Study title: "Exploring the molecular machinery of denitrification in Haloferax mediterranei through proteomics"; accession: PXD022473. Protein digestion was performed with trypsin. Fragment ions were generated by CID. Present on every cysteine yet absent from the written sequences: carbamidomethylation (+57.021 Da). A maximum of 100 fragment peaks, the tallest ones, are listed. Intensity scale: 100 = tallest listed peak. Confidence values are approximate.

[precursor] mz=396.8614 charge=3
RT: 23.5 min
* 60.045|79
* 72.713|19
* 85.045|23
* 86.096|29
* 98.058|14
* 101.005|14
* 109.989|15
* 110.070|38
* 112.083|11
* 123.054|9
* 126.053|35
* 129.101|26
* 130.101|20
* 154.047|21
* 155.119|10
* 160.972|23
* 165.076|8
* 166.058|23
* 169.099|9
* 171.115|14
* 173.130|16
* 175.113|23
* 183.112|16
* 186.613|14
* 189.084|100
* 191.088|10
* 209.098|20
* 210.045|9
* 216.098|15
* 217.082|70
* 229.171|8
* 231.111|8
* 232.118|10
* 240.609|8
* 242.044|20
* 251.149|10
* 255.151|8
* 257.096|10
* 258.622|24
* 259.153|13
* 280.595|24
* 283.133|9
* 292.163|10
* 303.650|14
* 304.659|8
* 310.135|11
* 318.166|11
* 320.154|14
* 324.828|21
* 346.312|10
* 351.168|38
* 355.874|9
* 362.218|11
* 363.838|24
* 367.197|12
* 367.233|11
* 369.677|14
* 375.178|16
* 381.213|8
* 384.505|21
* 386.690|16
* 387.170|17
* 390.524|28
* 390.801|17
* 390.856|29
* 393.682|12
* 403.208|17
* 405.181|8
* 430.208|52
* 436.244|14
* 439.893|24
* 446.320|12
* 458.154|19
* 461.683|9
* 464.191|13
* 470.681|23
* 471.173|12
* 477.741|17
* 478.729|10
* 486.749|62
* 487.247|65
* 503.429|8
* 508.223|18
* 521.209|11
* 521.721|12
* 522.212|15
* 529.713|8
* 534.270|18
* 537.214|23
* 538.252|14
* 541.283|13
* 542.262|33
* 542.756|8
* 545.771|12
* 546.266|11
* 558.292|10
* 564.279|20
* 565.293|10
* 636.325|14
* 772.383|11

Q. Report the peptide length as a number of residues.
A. The peptide has 10 residues.

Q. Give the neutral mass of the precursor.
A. In daltons, 1187.562, from (m/z − 1.00728) × 3.

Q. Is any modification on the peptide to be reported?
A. Modifications to report: none.

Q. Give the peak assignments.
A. 564.279 -> y4, 351.168 -> y5++ +H, 772.383 -> y6 +A, 386.690 -> y6++, 430.208 -> y7++ +S, 486.749 -> y8++ +L, 217.082 -> b2 +SE, 546.266 -> y4-H2O, 477.741 -> y8-H2O++, 542.262 -> y9-H2O++, 542.756 -> y9-NH3++, 60.045 -> a1, 189.084 -> a2, 390.856 -> prec-H2O+++, 86.096 -> imm L/I, 110.070 -> imm H, 487.247 -> y8++ isotope

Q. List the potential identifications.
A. SELSAHEYPR
Match probability: 99%

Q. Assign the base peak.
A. The ion at m/z 189.084 is a2, corresponding to the first 2 residues (SE), charge 1+, minus CO.

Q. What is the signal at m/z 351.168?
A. The ion observed at m/z 351.168 is y5++. It represents the last 5 residues (HEYPR), charge 2+.

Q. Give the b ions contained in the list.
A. b2.

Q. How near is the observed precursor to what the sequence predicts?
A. Using the theoretical m/z of 396.8596, one obtains an error of +4.4 ppm.